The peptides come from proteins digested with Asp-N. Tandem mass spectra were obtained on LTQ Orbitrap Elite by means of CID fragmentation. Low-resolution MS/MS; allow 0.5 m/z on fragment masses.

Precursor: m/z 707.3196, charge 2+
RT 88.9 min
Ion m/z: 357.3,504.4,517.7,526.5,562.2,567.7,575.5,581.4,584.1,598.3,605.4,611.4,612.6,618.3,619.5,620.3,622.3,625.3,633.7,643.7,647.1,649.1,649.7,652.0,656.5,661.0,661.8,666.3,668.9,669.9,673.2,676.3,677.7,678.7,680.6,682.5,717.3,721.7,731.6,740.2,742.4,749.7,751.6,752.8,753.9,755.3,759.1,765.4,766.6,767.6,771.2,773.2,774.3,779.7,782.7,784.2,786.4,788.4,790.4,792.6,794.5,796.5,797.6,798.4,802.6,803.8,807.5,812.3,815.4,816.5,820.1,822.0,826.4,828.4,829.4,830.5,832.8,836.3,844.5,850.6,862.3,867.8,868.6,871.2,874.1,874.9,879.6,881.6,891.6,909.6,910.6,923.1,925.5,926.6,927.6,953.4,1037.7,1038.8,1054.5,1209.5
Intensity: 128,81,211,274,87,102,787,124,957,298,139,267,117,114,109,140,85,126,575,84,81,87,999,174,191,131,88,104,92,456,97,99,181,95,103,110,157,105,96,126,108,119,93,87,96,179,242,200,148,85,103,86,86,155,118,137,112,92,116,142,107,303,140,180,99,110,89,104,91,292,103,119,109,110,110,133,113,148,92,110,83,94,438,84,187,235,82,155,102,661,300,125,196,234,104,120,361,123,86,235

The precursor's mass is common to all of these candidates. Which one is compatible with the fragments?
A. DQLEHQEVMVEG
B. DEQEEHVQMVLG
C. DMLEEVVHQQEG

Selected: C, DMLEEVVHQQEG. Looking at matched b and y ions, we get 6 for A, 3 for B and 13 for C.

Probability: 0.99
Labelled peaks: 649.7 [y11^2], 575.5 [y10-H2O^2], 669.9 [b11^2], 796.5 [y7], 598.3 [y5], 816.5 [b7], 1209.5 [b10], 925.5 [y8], 798.4 [b7-H2O], 717.3 [b6], 797.6 [y7 M+1], 953.4 [b8], 618.3 [b5], 1054.5 [y9]